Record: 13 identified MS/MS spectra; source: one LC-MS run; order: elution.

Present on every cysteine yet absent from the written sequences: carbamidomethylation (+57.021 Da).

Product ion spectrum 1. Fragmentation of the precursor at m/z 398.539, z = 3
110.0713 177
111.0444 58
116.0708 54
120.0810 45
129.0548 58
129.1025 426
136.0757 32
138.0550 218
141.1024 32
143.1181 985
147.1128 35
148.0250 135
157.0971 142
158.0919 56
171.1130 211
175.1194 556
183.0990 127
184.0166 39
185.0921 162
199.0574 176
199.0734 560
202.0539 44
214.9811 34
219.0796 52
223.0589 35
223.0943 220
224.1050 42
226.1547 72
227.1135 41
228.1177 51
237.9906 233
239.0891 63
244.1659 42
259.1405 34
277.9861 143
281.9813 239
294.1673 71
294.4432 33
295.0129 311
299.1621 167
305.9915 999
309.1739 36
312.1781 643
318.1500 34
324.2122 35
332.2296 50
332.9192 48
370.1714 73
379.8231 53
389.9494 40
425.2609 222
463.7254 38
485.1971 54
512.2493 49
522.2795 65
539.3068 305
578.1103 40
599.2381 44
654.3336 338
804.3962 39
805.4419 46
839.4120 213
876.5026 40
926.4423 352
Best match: AVPSGQDNIHR (prob. 0.99)
Neutral mass: 1192.595 Da
Peak assignments:
| m/z | ion |
|---|---|
| 143.1181 | a2 |
| 312.1781 | y2 |
| 175.1194 | y1 |
| 926.4423 | y8 |
| 654.3336 | y5 |
| 539.3068 | y4 |
| 425.2609 | y3 |
| 839.4120 | y7 |
| 171.1130 | b2 |
| 110.0713 | Imm-H |
| 185.0921 | internal-PS |
| 157.0971 | internal-PS-CO |
| 370.1714 | internal-PSGQ |
| 294.1673 | y2-H2O |
| 522.2795 | y4-NH3 |
| 158.0919 | y1-NH3 |
| 485.1971 | internal-PSGQD |
| 512.2493 | y9 2+ |
| 599.2381 | internal-PSGQDN |
| 463.7254 | y8 2+ |

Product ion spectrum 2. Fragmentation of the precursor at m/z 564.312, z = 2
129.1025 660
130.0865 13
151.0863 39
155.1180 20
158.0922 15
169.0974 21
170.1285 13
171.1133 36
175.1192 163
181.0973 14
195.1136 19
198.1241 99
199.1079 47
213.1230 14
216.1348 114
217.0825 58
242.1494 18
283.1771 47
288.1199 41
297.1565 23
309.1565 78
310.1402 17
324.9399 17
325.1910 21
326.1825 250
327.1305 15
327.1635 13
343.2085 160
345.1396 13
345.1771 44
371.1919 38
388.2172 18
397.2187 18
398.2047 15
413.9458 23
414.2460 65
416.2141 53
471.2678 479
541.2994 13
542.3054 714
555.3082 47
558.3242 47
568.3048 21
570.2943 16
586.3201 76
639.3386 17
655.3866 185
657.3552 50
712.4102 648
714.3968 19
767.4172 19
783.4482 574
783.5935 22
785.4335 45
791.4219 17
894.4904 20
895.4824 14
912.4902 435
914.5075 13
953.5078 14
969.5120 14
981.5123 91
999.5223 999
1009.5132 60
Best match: KSEAGLAGAPAR (prob. 0.99)
Neutral mass: 1126.609 Da
Peak assignments:
| m/z | ion |
|---|---|
| 999.5223 | y11 |
| 542.3054 | y6 |
| 712.4102 | y8 |
| 783.4482 | y9 |
| 471.2678 | y5 |
| 912.4902 | y10 |
| 326.1825 | y3-NH3 |
| 655.3866 | y7 |
| 175.1192 | y1 |
| 343.2085 | y3 |
| 216.1348 | b2 |
| 198.1241 | b2-H2O |
| 981.5123 | y11-H2O |
| 586.3201 | b6 |
| 414.2460 | y4 |
| 217.0825 | internal-SE |
| 416.2141 | b4 |
| 657.3552 | b7 |
| 199.1079 | b2-NH3 |
| 558.3242 | a6 |
| 555.3082 | precursor-H2O 2+ |
| 345.1771 | b3 |
| 288.1199 | internal-SEA |
| 371.1919 | internal-EAGL |
| 171.1133 | internal-GL |
| 297.1565 | internal-AGAP |
| 169.0974 | internal-AP |
| 568.3048 | b6-H2O |
| 388.2172 | a4 |
| 397.2187 | y4-NH3 |
| 242.1494 | internal-AGL |
| 158.0922 | y1-NH3 |
| 398.2047 | b4-H2O |
| 953.5078 | b11 |
| 345.1396 | internal-SEAG |
| 327.1635 | b3-H2O |

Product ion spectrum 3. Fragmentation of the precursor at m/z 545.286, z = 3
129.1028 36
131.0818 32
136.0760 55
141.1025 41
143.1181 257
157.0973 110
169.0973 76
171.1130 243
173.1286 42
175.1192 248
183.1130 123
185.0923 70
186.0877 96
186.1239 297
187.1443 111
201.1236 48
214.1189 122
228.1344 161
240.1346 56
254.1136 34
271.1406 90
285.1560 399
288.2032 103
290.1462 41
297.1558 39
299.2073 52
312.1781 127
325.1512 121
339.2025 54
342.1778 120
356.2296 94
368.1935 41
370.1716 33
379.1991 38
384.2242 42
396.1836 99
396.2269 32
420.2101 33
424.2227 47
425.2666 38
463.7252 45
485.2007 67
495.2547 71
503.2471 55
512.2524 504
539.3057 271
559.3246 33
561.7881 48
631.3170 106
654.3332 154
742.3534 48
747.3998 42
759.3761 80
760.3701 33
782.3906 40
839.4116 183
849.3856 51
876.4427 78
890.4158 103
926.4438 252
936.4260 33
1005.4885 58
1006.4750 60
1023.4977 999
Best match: VANVGAVPSGQDNIHR (prob. 0.99)
Neutral mass: 1632.836 Da
Peak assignments:
| m/z | ion |
|---|---|
| 1023.4977 | y9 |
| 512.2524 | y9 2+ |
| 285.1560 | b3 |
| 186.1239 | internal-NV-CO |
| 539.3057 | y4 |
| 143.1181 | a2 |
| 926.4438 | y8 |
| 175.1192 | y1 |
| 171.1130 | b2 |
| 839.4116 | y7 |
| 228.1344 | internal-NI |
| 654.3332 | y5 |
| 312.1781 | y2 |
| 214.1189 | internal-NV |
| 342.1778 | internal-ANVG |
| 157.0973 | internal-VG |
| 186.0877 | internal-AN |
| 356.2296 | a4 |
| 271.1406 | internal-NVG |
| 759.3761 | y15-NH3 2+ |
| 495.2547 | b6-NH3 |
| 185.0923 | internal-PS |
| 485.2007 | internal-PSGQD |
| 1006.4750 | y9-NH3 |
| 1005.4885 | y9-H2O |
| 503.2471 | y9-H2O 2+ |
| 561.7881 | y10 2+ |
| 424.2227 | b5-NH3 |
| 463.7252 | y8 2+ |
| 384.2242 | b4 |
| 782.3906 | y6 |
| 425.2666 | y3 |
| 129.1028 | internal-VG-CO |
| 370.1716 | internal-PSGQ |
| 420.2101 | y7 2+ |

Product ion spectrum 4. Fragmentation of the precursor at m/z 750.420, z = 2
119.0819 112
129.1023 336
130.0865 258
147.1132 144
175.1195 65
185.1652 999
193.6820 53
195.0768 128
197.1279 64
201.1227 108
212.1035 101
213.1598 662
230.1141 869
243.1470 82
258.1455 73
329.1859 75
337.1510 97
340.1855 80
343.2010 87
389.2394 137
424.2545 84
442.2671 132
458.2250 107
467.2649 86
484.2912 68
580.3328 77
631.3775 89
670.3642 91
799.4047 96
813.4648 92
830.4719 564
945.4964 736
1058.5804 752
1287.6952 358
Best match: IVTQIDAQNKLEK (prob. 0.90)
Neutral mass: 1498.825 Da
Peak assignments:
| m/z | ion |
|---|---|
| 185.1652 | a2 |
| 230.1141 | internal-TQ |
| 1058.5804 | y9 |
| 945.4964 | y8 |
| 213.1598 | b2 |
| 830.4719 | y7 |
| 1287.6952 | y11 |
| 129.1023 | y1-H2O |
| 130.0865 | y1-NH3 |
| 147.1132 | y1 |
| 389.2394 | y3 |
| 442.2671 | b4 |
| 201.1227 | internal-VT |
| 458.2250 | internal-TQID |
| 212.1035 | internal-TQ-H2O |
| 631.3775 | y5 |
| 424.2545 | b4-H2O |
| 243.1470 | internal-NK |
| 258.1455 | y2-H2O |
| 484.2912 | internal-QNKL |

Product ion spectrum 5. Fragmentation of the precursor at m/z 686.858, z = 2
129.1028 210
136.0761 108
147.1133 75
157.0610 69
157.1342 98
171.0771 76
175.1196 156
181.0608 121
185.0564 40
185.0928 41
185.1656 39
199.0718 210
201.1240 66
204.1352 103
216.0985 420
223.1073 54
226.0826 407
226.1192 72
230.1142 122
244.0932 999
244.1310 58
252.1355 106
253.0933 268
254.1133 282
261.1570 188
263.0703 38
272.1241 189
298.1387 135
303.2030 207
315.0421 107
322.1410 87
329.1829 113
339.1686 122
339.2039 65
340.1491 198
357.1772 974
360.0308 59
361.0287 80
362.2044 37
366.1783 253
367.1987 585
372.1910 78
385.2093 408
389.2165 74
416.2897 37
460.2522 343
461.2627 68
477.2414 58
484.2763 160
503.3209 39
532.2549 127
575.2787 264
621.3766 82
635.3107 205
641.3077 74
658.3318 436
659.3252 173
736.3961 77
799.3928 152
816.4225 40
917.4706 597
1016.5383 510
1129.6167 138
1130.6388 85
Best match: NEIVTQIDAQNK (prob. 0.99)
Neutral mass: 1371.701 Da
Peak assignments:
| m/z | ion |
|---|---|
| 244.0932 | b2 |
| 357.1772 | b3 |
| 917.4706 | y8 |
| 1016.5383 | y9 |
| 216.0985 | a2 |
| 226.0826 | b2-H2O |
| 460.2522 | y4 |
| 575.2787 | y5 |
| 129.1028 | y1-H2O |
| 340.1491 | b3-NH3 |
| 261.1570 | y2 |
| 799.3928 | y7-NH3 |
| 1129.6167 | y10 |
| 230.1142 | internal-TQ |
| 339.1686 | b3-H2O |
| 329.1829 | a3 |
| 372.1910 | y3-NH3 |
| 147.1133 | y1 |
| 389.2165 | y3 |
| 201.1240 | internal-VT |
| 244.1310 | y2-NH3 |
| 816.4225 | y7 |

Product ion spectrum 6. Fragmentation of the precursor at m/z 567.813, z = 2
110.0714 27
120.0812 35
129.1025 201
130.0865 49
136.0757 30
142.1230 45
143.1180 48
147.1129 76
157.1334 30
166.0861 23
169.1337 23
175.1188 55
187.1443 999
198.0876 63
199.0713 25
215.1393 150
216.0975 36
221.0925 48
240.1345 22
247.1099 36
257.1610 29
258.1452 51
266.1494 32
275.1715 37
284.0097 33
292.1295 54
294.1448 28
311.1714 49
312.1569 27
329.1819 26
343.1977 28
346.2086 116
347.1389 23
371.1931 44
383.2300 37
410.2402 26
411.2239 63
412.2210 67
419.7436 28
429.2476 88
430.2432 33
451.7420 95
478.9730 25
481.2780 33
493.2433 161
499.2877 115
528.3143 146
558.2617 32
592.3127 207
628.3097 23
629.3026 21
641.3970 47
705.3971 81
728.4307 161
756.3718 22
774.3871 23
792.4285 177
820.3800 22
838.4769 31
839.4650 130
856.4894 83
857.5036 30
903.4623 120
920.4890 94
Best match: TIQSIVM[Oxidation]AQK (prob. 0.99)
Neutral mass: 1133.611 Da
Peak assignments:
| m/z | ion |
|---|---|
| 187.1443 | a2 |
| 592.3127 | y5 |
| 129.1025 | y1-H2O |
| 792.4285 | y7 |
| 493.2433 | y4 |
| 728.4307 | y7-CH4SO |
| 215.1393 | b2 |
| 528.3143 | y5-CH4SO |
| 903.4623 | y8-NH3 |
| 346.2086 | y3 |
| 451.7420 | y8-H2O 2+ |
| 920.4890 | y8 |
| 429.2476 | y4-CH4SO |
| 856.4894 | y8-CH4SO |
| 705.3971 | y6 |
| 147.1129 | y1 |
| 412.2210 | b4-H2O |
| 198.0876 | internal-QS-H2O |
| 258.1452 | y2-NH3 |
| 130.0865 | y1-NH3 |
| 641.3970 | y6-CH4SO |
| 275.1715 | y2 |
| 216.0975 | internal-QS |
| 247.1099 | internal-VM[Oxidation] |
| 257.1610 | y2-H2O |
| 343.1977 | b3 |
| 329.1819 | y3-NH3 |
| 347.1389 | internal-M[Oxidation]AQ |

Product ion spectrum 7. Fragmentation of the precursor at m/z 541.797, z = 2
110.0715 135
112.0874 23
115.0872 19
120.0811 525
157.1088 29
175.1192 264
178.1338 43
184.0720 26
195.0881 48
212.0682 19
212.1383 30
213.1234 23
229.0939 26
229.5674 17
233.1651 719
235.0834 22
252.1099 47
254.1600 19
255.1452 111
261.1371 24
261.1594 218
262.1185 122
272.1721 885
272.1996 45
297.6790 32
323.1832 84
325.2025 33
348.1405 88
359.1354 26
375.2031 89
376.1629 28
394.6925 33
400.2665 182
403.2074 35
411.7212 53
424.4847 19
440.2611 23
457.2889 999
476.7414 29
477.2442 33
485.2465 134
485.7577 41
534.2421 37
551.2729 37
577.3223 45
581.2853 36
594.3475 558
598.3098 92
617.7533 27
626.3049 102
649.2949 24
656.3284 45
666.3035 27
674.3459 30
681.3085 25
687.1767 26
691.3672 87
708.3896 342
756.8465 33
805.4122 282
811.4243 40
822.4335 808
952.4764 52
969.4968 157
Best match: IFNNHGKPR (prob. 0.99)
Neutral mass: 1081.579 Da
Peak assignments:
| m/z | ion |
|---|---|
| 457.2889 | y4 |
| 272.1721 | y2 |
| 822.4335 | y7 |
| 233.1651 | a2 |
| 594.3475 | y5 |
| 120.0811 | Imm-F |
| 708.3896 | y6 |
| 805.4122 | y7-NH3 |
| 175.1192 | y1 |
| 261.1594 | b2 |
| 400.2665 | y3 |
| 969.4968 | y8 |
| 110.0715 | Imm-H |
| 262.1185 | internal-FN |
| 255.1452 | y2-NH3 |
| 626.3049 | b5 |
| 598.3098 | a5 |
| 375.2031 | b3 |
| 691.3672 | y6-NH3 |
| 323.1832 | internal-HGK |
| 411.7212 | y7 2+ |
| 952.4764 | y8-NH3 |
| 195.0881 | internal-HG |
| 252.1099 | internal-NH |
| 577.3223 | y5-NH3 |
| 811.4243 | b7 |
| 403.2074 | y7-NH3 2+ |
| 477.2442 | y8-NH3 2+ iso1 |
| 297.6790 | y5 2+ |
| 476.7414 | y8-NH3 2+ |
| 157.1088 | y1-H2O |
| 376.1629 | internal-FNN |
| 666.3035 | b6-NH3 |
| 229.0939 | internal-NN |
| 112.0874 | Imm-R-NH3 |
| 440.2611 | y4-NH3 |
| 254.1600 | y2-H2O |

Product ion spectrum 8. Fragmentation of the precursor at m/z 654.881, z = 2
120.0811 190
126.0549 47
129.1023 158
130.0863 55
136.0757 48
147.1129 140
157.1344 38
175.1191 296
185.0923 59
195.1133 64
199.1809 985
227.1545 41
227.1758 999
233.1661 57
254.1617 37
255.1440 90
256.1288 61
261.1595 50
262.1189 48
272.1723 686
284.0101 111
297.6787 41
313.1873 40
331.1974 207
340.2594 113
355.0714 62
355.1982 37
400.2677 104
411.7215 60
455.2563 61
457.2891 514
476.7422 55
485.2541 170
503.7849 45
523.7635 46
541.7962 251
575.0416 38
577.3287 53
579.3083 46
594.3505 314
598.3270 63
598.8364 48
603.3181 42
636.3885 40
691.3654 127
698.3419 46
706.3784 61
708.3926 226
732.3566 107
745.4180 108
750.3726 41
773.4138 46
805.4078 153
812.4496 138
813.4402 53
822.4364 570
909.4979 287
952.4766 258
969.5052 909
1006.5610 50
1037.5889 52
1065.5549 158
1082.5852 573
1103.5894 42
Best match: ILIFNNHGKPR (prob. 0.99)
Neutral mass: 1307.747 Da
Peak assignments:
| m/z | ion |
|---|---|
| 227.1758 | b2 |
| 199.1809 | a2 |
| 969.5052 | y8 |
| 272.1723 | y2 |
| 1082.5852 | y9 |
| 822.4364 | y7 |
| 457.2891 | y4 |
| 594.3505 | y5 |
| 175.1191 | y1 |
| 909.4979 | b8 |
| 952.4766 | y8-NH3 |
| 541.7962 | y9 2+ |
| 708.3926 | y6 |
| 120.0811 | Imm-F |
| 485.2541 | y8 2+ |
| 1065.5549 | y9-NH3 |
| 805.4078 | y7-NH3 |
| 691.3654 | y6-NH3 |
| 340.2594 | b3 |
| 400.2677 | y3 |
| 255.1440 | y2-NH3 |
| 455.2563 | b8 2+ |
| 411.7215 | y7 2+ |
| 233.1661 | internal-IF-CO |
| 476.7422 | y8-NH3 2+ |
| 577.3287 | y5-NH3 |
| 1037.5889 | b9 |
| 261.1595 | internal-IF |
| 262.1189 | internal-FN |
| 297.6787 | y5 2+ |
| 254.1617 | y2-H2O |

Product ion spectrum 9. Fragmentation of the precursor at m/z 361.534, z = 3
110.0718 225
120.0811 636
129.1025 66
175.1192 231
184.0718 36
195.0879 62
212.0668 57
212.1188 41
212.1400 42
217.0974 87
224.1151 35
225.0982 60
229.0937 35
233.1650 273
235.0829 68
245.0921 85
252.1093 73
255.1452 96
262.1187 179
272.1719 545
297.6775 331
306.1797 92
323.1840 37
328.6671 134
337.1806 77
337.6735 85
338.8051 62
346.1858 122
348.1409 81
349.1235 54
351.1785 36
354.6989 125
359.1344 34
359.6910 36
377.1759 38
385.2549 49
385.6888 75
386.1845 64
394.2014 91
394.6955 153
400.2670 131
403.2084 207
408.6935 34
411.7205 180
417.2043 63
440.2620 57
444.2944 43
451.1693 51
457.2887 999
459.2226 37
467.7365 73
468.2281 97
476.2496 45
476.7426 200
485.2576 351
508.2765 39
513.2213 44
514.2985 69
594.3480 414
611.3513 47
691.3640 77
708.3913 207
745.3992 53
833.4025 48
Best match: IFNNHGKPR (prob. 0.99)
Neutral mass: 1081.580 Da
Peak assignments:
| m/z | ion |
|---|---|
| 457.2887 | y4 |
| 120.0811 | Imm-F |
| 272.1719 | y2 |
| 594.3480 | y5 |
| 485.2576 | y8 2+ |
| 297.6775 | y5 2+ |
| 233.1650 | a2 |
| 175.1192 | y1 |
| 110.0718 | Imm-H |
| 403.2084 | y7-NH3 2+ |
| 708.3913 | y6 |
| 476.7426 | y8-NH3 2+ |
| 411.7205 | y7 2+ |
| 262.1187 | internal-FN |
| 400.2670 | y3 |
| 354.6989 | y6 2+ |
| 346.1858 | y6-NH3 2+ |
| 255.1452 | y2-NH3 |
| 691.3640 | y6-NH3 |
| 252.1093 | internal-NH |
| 195.0879 | internal-HG |
| 440.2620 | y4-NH3 |
| 513.2213 | internal-FNNH |
| 323.1840 | internal-HGK |
| 224.1151 | internal-NH-CO |
| 229.0937 | internal-NN |

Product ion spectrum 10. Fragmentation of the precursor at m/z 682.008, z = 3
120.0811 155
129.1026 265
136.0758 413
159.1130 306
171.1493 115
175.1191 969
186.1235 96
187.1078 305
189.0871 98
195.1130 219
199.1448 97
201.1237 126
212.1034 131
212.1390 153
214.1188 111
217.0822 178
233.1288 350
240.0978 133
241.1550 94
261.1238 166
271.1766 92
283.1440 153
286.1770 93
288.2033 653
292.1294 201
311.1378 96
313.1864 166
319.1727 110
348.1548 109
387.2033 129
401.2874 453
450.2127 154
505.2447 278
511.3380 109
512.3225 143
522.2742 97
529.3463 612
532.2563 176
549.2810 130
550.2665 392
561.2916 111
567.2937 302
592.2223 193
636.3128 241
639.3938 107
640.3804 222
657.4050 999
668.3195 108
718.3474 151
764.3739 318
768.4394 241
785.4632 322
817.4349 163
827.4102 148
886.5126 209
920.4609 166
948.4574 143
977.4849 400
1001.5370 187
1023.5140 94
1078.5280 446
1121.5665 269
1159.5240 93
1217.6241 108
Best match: KFYQPYSEDTQQQIIR (prob. 0.99)
Neutral mass: 2043.002 Da
Peak assignments:
| m/z | ion |
|---|---|
| 657.4050 | y5 |
| 175.1191 | y1 |
| 288.2033 | y2 |
| 529.3463 | y4 |
| 401.2874 | y3 |
| 136.0758 | Imm-Y |
| 550.2665 | b4-NH3 |
| 233.1288 | internal-PY-CO |
| 785.4632 | y6 |
| 567.2937 | b4 |
| 768.4394 | y6-NH3 |
| 640.3804 | y5-NH3 |
| 886.5126 | y7 |
| 292.1294 | internal-YQ |
| 592.2223 | internal-PYSED |
| 1001.5370 | y8 |
| 217.0822 | internal-SE |
| 261.1238 | internal-PY |
| 120.0811 | Imm-F |
| 283.1440 | internal-FY-CO |
| 827.4102 | b6 |
| 512.3225 | y4-NH3 |
| 549.2810 | b4-H2O |
| 348.1548 | internal-PYS |
| 511.3380 | y4-H2O |
| 1217.6241 | y10 |
| 189.0871 | internal-SE-CO |
| 311.1378 | internal-FY |
| 271.1766 | y2-NH3 |

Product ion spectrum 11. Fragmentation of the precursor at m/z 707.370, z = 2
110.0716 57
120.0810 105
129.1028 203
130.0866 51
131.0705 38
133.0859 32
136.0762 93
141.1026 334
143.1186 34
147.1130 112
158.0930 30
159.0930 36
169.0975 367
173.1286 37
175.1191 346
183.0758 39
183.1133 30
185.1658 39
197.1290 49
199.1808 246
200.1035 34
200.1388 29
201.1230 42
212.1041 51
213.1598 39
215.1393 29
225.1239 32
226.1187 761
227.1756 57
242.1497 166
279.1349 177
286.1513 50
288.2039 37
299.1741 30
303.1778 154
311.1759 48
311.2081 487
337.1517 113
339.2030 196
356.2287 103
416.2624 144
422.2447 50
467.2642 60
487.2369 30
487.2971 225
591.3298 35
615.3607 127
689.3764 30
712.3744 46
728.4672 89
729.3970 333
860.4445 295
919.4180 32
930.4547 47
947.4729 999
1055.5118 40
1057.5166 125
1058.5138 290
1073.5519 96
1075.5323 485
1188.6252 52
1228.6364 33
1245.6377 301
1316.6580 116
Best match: PAGLQSMNQALQR (prob. 0.99)
Neutral mass: 1412.725 Da
Peak assignments:
| m/z | ion |
|---|---|
| 947.4729 | y8 |
| 226.1187 | b3 |
| 311.2081 | a4 |
| 1075.5323 | y9 |
| 169.0975 | b2 |
| 175.1191 | y1 |
| 141.1026 | a2 |
| 729.3970 | y6 |
| 1245.6377 | y11 |
| 860.4445 | y7 |
| 1058.5138 | y9-NH3 |
| 487.2971 | y4 |
| 339.2030 | b4 |
| 242.1497 | internal-LQ |
| 303.1778 | y2 |
| 416.2624 | y3 |
| 615.3607 | y5 |
| 1057.5166 | y9-H2O |
| 467.2642 | b5 |
| 1188.6252 | y10 |
| 286.1513 | y2-NH3 |
| 930.4547 | y8-NH3 |
| 712.3744 | y6-NH3 |
| 200.1035 | internal-QA |
| 299.1741 | internal-GLQ |
| 158.0930 | y1-NH3 |

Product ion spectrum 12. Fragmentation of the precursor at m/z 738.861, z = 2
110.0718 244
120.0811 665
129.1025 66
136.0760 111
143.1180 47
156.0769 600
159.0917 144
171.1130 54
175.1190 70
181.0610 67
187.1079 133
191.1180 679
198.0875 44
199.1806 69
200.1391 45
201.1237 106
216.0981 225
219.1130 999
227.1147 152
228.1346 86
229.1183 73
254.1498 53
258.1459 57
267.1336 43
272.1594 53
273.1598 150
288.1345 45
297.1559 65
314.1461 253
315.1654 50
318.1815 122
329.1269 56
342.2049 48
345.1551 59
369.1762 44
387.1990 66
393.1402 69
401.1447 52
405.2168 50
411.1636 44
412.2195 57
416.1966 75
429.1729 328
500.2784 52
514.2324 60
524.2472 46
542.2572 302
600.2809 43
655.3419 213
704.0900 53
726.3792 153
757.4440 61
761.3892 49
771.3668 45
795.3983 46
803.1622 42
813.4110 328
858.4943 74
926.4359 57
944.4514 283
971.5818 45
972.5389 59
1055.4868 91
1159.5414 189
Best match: FAVSQMSALLDSAH (prob. 0.99)
Neutral mass: 1475.707 Da
Peak assignments:
| m/z | ion |
|---|---|
| 219.1130 | b2 |
| 191.1180 | a2 |
| 120.0811 | Imm-F |
| 156.0769 | y1 |
| 429.1729 | y4 |
| 813.4110 | y8 |
| 542.2572 | y5 |
| 944.4514 | y9 |
| 314.1461 | y3 |
| 110.0718 | Imm-H |
| 216.0981 | internal-SQ |
| 655.3419 | y6 |
| 1159.5414 | y11 |
| 726.3792 | y7 |
| 227.1147 | y2 |
| 187.1079 | internal-VS |
| 318.1815 | b3 |
| 201.1237 | internal-LD-CO |
| 1055.4868 | y10-NH3 |
| 229.1183 | internal-LD |
| 387.1990 | b4-H2O |
| 297.1559 | internal-VSQ-H2O |
| 926.4359 | y9-H2O |
| 258.1459 | internal-AVS |
| 171.1130 | internal-AV |
| 254.1498 | internal-SAL-H2O |
| 272.1594 | internal-SAL |
| 405.2168 | b4 |
| 315.1654 | internal-VSQ |
| 342.2049 | internal-LLD |
| 143.1180 | internal-AV-CO |
| 524.2472 | y5-H2O |
| 795.3983 | y8-H2O |
| 198.0875 | internal-SQ-H2O |
| 411.1636 | y4-H2O |

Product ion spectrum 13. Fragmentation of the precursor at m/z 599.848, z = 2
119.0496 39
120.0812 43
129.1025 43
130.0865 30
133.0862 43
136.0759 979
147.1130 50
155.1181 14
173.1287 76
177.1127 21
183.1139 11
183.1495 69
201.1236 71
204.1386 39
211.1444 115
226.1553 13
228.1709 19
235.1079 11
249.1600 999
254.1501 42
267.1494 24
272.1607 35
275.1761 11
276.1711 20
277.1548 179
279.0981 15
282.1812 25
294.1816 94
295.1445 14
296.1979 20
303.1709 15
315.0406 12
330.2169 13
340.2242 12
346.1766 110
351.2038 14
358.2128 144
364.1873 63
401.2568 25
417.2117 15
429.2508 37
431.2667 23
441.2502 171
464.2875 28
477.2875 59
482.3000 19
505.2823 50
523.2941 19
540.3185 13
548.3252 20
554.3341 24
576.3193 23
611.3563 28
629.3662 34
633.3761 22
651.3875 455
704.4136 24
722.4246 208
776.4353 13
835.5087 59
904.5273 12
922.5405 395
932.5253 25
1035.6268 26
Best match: YLSLAPLFFK (prob. 0.99)
Neutral mass: 1197.681 Da
Peak assignments:
| m/z | ion |
|---|---|
| 249.1600 | a2 |
| 136.0759 | Imm-Y |
| 651.3875 | y5 |
| 922.5405 | y8 |
| 722.4246 | y6 |
| 277.1548 | b2 |
| 441.2502 | y3 |
| 358.2128 | internal-PLF |
| 211.1444 | internal-PL |
| 346.1766 | b3-H2O |
| 294.1816 | y2 |
| 173.1287 | internal-LS-CO |
| 201.1236 | internal-LS |
| 183.1495 | internal-PL-CO |
| 364.1873 | b3 |
| 835.5087 | y7 |
| 147.1130 | y1 |
| 505.2823 | internal-PLFF |
| 129.1025 | y1-H2O |
| 120.0812 | Imm-F |
| 254.1501 | internal-SLA-H2O |
| 429.2508 | internal-APLF |
| 272.1607 | internal-SLA |
| 130.0865 | y1-NH3 |
| 1035.6268 | y9 |
| 282.1812 | internal-LAP |
| 267.1494 | internal-FF-CO |
| 554.3341 | y4 |
| 276.1711 | y2-H2O |
| 295.1445 | internal-FF |
| 904.5273 | y8-H2O |
| 183.1139 | internal-LS-H2O |

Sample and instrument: Source species: Homo sapiens. Precursor fragmentation: HCD.